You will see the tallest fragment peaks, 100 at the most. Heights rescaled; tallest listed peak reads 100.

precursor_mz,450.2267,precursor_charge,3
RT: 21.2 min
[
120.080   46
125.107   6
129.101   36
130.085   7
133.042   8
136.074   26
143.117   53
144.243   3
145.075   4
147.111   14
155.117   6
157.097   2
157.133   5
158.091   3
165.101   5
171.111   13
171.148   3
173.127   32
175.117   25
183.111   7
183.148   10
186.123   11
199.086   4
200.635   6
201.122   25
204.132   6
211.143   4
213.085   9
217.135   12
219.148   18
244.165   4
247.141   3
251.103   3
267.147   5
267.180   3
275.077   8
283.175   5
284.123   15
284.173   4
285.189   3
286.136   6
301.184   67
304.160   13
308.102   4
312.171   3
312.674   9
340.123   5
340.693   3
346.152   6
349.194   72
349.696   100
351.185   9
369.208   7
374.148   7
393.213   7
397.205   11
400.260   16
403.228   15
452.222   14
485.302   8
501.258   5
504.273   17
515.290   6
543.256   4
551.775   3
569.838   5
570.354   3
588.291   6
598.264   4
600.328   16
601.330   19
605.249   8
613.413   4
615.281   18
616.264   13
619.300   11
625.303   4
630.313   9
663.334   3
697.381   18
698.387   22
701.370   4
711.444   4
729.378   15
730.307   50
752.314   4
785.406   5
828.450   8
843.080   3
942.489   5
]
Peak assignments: 175.117 y1 +R | 400.260 y3 +PK | 200.635 y3 2+ | 515.290 y4 +D | 630.313 y5 +D | 729.378 y6 +V | 828.450 y7 +V | 942.489 y8 +N | 625.303 y10 2+ +FC[Carbamidomethyl] | 247.141 b2 +VF | 158.091 y1-NH3 | 543.256 y9-NH3 2+ | 219.148 a2 | 120.080 Imm-F | 133.042 Imm-C(cam)
Best candidate: VFC[Carbamidomethyl]NVVDDPKR
Posterior probability: 90%
Monoisotopic mass: 1347.6605 Da; Matched intensity: 15%; Bonds covered: 9 of 10; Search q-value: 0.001
Probably mixed in: LSPDAIPGK [z=2] - 147.111 y1 | 201.122 b2 | 204.132 y2 | 301.184 y3 | 485.302 y5 | 600.328 y6 | 697.381 y7

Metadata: The digesting enzyme was trypsin. These are HCD spectra acquired on Orbitrap Exploris 480.